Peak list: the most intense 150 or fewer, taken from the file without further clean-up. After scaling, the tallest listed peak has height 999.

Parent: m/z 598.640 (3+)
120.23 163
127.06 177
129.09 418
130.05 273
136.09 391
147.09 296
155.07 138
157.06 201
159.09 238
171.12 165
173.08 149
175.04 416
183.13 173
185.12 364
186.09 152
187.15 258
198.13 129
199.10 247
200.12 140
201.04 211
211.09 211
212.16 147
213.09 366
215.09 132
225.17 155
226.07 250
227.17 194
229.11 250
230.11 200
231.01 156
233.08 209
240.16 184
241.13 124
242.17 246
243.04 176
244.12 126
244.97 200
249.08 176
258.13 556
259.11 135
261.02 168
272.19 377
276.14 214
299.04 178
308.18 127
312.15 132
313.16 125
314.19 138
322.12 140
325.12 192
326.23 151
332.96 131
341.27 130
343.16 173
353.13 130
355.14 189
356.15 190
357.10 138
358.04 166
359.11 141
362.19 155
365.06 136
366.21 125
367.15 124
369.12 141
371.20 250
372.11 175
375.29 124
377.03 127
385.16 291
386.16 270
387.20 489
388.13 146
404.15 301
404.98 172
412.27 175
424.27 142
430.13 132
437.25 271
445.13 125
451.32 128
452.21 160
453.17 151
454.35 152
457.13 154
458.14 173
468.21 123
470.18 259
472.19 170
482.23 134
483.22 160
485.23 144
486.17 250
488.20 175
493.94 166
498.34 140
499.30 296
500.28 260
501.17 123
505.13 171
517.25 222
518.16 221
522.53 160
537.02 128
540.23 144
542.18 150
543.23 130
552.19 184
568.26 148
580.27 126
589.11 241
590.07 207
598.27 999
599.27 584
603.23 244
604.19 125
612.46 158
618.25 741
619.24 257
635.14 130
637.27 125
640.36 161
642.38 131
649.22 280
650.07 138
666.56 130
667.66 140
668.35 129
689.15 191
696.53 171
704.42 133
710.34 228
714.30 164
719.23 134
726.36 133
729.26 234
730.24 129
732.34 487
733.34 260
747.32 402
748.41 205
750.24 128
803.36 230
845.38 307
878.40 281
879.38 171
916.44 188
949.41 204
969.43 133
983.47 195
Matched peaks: 147.09 (y1 +K), 276.14 (y2 +E), 404.15 (y3 +Q), 517.25 (y4 +L), 618.25 (y5 +T), 747.32 (y6 +E), 878.40 (y7 +M), 949.41 (y8 +A), 710.34 (y12++), 488.20 (b4), 603.23 (b5 +D), 732.34 (b6 +E), 845.38 (b7 +L), 916.44 (b8 +A), 129.09 (y1-H2O), 211.09 (b2-NH3), 714.30 (b6-H2O), 604.19 (b5 isotope), 619.24 (y5 isotope), 733.34 (b6 isotope), 748.41 (y6 isotope), 879.38 (y7 isotope)
Top candidate: KVM[+15.9949]LDELAMETLQEK (0.99)
Mods: oxidation on M3; Elemental formula: C76H132N18O27S2; Calculated mass: 1792.8951 Da; Protein match: GRIP1-associated protein 1 (Gripap1, Q9JHZ4); Species: Rattus norvegicus; Neutral mass: 1792.898 Da; Residues whose order the peaks leave open: K1-M3

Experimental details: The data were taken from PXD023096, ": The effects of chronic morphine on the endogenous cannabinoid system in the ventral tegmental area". Material from Rattus norvegicus was analysed. Recorded for this sample: strain: Sprague Dawley; material: ventral tegmental area tissue; extract: RIPA lysate, SDS-PAGE in-gel trypsin digest. Instrument: Orbitrap Fusion Lumos. Fragment tolerance: 0.5 m/z.